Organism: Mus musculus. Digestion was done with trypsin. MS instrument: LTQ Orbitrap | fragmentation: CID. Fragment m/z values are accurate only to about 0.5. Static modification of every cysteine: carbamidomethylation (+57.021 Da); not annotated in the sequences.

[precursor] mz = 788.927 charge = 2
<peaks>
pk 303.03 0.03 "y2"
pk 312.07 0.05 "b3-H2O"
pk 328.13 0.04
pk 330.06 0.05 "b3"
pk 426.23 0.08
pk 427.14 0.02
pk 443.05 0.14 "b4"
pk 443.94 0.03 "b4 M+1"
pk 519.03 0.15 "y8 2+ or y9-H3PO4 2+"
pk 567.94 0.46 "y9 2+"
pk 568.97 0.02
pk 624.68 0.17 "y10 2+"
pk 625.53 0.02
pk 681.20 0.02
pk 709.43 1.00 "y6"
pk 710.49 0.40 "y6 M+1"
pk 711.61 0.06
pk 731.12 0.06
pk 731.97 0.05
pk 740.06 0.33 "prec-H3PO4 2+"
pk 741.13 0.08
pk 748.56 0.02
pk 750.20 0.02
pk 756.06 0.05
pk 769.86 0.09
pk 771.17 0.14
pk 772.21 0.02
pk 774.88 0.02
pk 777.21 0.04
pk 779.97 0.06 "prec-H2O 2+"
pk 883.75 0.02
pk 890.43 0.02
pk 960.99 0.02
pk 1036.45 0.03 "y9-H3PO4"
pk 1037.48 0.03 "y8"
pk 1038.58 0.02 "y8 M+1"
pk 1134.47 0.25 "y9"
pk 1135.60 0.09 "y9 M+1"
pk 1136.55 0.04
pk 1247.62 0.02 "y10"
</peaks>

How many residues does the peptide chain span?
The peptide has 13 residues.

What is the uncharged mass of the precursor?
Result 1575.839 Da; calc: (m/z − 1.00728) × 2.

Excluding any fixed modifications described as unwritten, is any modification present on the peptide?
Yes, the peptide bears acetylation on the N-terminus and phosphorylation on T7.

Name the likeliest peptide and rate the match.
  [Acetyl]-SSILPFT[Phospho]PPIVKR | high